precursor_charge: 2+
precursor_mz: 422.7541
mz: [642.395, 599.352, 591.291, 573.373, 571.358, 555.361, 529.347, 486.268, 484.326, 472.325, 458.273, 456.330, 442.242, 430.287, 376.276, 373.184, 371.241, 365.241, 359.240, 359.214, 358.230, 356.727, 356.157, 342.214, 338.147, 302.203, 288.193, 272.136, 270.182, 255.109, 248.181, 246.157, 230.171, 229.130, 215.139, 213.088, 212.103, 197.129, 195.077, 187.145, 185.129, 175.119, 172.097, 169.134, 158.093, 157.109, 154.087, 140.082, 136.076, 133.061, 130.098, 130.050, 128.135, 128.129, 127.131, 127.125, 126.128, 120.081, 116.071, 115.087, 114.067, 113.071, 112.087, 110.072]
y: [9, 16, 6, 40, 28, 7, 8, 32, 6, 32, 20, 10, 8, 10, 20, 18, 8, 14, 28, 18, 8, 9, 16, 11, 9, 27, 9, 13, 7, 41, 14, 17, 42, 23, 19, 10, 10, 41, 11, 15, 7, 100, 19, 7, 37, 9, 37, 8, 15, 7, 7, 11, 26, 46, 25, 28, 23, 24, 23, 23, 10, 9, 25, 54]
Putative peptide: N[Deamidated]RTLLAR
P(correct): 0.99
Also possible: none
Modified residues: deamidation on N1; Formula: C35H65N13O11; Monoisotopic mass: 843.4927 Da; Precursor mass error: +1.2 ppm; Share of listed intensity explained: 43%; Cleavages seen: 6 of 6; Protein match: Plexin-B2 (Plxnb2, B2RXS4)
Marked peaks:
175.119 → y1+
255.109 → b2-NH3+
573.373 → y5+
158.093 → y1-NH3+
472.325 → y4+
486.268 → b4+
571.358 → a5+
359.240 → y3+
112.087 → immonium R-NH3
229.130 → y2-NH3+
458.273 → a4+
373.184 → b3+
246.157 → y2+
599.352 → b5+
356.157 → b3-NH3+
365.241 → y6++
272.136 → b2+
342.214 → y3-NH3+
356.727 → y6-NH3++
157.109 → y1-H2O+
371.241 → int(RTL)
555.361 → y5-H2O+
484.326 → int(RTLL)

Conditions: Taxon: Mus musculus. Sample details: strain: C57BL/6J; material: pancreatic islets.